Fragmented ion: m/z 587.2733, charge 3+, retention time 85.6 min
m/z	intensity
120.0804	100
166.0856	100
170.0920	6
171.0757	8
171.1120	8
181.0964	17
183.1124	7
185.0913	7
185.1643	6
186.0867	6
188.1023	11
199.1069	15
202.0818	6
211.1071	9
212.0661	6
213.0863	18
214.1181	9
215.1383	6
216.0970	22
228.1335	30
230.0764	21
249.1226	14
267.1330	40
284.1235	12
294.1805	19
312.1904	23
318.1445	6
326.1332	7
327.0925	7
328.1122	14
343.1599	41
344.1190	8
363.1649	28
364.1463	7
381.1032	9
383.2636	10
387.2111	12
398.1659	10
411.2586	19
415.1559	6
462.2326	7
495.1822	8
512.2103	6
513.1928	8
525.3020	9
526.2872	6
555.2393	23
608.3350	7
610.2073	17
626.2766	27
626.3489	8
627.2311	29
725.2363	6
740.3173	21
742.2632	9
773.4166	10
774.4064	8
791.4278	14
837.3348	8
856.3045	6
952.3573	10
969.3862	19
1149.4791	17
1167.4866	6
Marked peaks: 166.0856 [y1]; 267.1330 [y2]; 791.4278 [y7]; 228.1335 [b2]; 343.1599 [b3]; 555.2393 [b5]; 626.2766 [b6]; 740.3173 [b7]; 969.3862 [b9]; 1167.4866 [b11]; 249.1226 [y2-H2O]; 363.1649 [y3-H2O]; 364.1463 [y3-NH3]; 462.2326 [y4-H2O]; 773.4166 [y7-H2O]; 774.4064 [y7-NH3]; 211.1071 [b2-NH3]; 326.1332 [b3-NH3]; 837.3348 [b8-NH3]; 952.3573 [b9-NH3]; 1149.4791 [b11-H2O]; 171.1120 [int(PT-CO)]; 181.0964 [int(PT-H2O)]; 185.0913 [int(DP-CO)]; 186.0867 [int(AN)]; 188.1023 [int(NT-CO)]; 199.1069 [int(PT)]; 202.0818 [int(ND-CO)]; 213.0863 [int(DP)]; 214.1181 [int(VN)]; 215.1383 [int(TL)]; 216.0970 [int(NT)]; 230.0764 [int(ND)]; 284.1235 [int(PDA)]; 294.1805 [int(PTL-H2O)]; 312.1904 [int(PTL)]; 328.1122 [int(DPD)]; 344.1190 [int(NND)]; 398.1659 [int(PDAN)]; 411.2586 [int(PTLV)]; 415.1559 [int(DANN)]; 512.2103 [int(PDANN)]; 525.3020 [int(PTLVN)]; 626.3489 [int(PTLVNT)]; 627.2311 [int(PDANND)]; 120.0804 [imm F]
Likeliest peptide: INDPDANNDPTLVNTF [99%]
PTMs: none
Formula: C75H114N20O29
Monoisotopic mass: 1758.8061 Da
Precursor mass error: -4.5 ppm
Explained intensity: 86%
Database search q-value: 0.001
Neutral mass: 1758.798 Da

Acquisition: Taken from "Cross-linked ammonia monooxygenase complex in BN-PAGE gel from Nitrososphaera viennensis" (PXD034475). Sample source (organism): Nitrososphaera viennensis EN76. enzyme=trypsin. Fragmentation was carried out by HCD, with Q Exactive HF as the instrument.